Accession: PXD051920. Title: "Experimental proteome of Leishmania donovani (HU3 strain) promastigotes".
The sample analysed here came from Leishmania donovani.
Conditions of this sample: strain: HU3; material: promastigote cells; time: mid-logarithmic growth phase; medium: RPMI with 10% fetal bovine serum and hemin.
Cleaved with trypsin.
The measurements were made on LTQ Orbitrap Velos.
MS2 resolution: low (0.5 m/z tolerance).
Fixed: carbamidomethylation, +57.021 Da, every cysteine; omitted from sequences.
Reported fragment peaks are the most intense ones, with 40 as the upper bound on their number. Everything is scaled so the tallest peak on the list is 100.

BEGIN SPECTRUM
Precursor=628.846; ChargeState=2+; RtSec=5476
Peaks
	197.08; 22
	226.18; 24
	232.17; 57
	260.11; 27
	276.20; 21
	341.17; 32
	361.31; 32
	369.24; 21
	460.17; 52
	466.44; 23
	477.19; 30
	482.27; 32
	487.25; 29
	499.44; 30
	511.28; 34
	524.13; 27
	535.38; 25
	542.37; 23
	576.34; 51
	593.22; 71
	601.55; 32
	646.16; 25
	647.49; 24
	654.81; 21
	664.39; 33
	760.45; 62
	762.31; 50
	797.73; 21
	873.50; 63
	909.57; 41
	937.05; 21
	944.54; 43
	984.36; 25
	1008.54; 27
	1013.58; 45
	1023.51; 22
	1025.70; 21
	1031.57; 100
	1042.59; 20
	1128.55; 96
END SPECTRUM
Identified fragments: y2 = 232.17, y3 = 361.31, y4 = 460.17, y6 = 760.45, y7 = 873.50, y8 = 944.54, y9 = 1031.57, y10 = 1128.55, b2 = 226.18, b9 = 1025.70, b9-NH3 = 1008.54
Plausible peptides:
- KPSALNWVEGR - 0.99
Chemical formula: C56H89N17O16; Monoisotopic mass: 1255.6673 Da; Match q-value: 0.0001; Precursor neutral mass: 1255.677 Da; Order not fixed by the main ion series: N6-W7, G10-R11